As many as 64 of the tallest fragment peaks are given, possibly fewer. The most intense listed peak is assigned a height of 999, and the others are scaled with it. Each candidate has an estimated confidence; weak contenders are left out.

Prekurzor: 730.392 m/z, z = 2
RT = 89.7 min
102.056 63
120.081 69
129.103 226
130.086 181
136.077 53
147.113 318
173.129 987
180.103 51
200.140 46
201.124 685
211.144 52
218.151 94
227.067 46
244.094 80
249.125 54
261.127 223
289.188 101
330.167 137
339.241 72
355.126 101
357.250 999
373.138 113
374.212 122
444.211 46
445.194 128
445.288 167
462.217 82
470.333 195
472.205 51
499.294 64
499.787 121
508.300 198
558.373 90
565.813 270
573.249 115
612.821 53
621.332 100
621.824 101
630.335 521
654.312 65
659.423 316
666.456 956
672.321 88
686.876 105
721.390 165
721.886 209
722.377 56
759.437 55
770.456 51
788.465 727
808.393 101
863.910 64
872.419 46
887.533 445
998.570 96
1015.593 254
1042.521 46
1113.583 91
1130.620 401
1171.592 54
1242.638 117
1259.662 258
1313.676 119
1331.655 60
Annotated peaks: Imm-E = 102.056, y1-18 = 129.103, y1-17 = 130.086, y1 = 147.113, a2 = 173.129, y2-18 = 200.140, b2 = 201.124, y2 = 218.151, int. DQ = 244.094, y3 = 289.188, b3 = 330.167, int. EDQ-18 = 355.126, int. EDQ = 373.138, b4 = 445.194, y4 = 445.288, int. EDQV = 472.205, y9-18^2+ = 499.294, y9-17^2+ = 499.787, y9^2+ = 508.300, y5 = 558.373, y10^2+ = 565.813, b5 = 573.249, b11-18^2+ = 612.821, y11-18^2+ = 621.332, b11^2+ = 621.824, y11^2+ = 630.335, b6-18 = 654.312, y6 = 659.423, b6 = 672.321, y12^2+ = 686.876, p-18^2+ = 721.390, p-17^2+ = 721.886, y7-18 = 770.456, y7 = 788.465, y8 = 887.533, y9-17 = 998.570, y9 = 1015.593, y10-17 = 1113.583, y10 = 1130.620, b10 = 1171.592, b11 = 1242.638, y11 = 1259.662, b12 = 1313.676
Match: SLEDQVETLRAAK
Match probability: 99%
Modified residues: none; Molecular formula: C61H106N18O23; Share of listed intensity explained: 72%; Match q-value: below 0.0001; Protein match: Glucosidase 2 subunit beta (Prkcsh, O08795); Residues the ladder does not order: none

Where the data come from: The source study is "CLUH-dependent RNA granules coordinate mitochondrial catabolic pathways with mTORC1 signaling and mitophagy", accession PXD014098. This sample is of Mus musculus origin. The sample: material: primary hepatocytes; genotype: liver-specific Cluh knockout. Proteolysis was carried out with trypsin. Peptides were fragmented with HCD and the spectra were recorded on Q Exactive.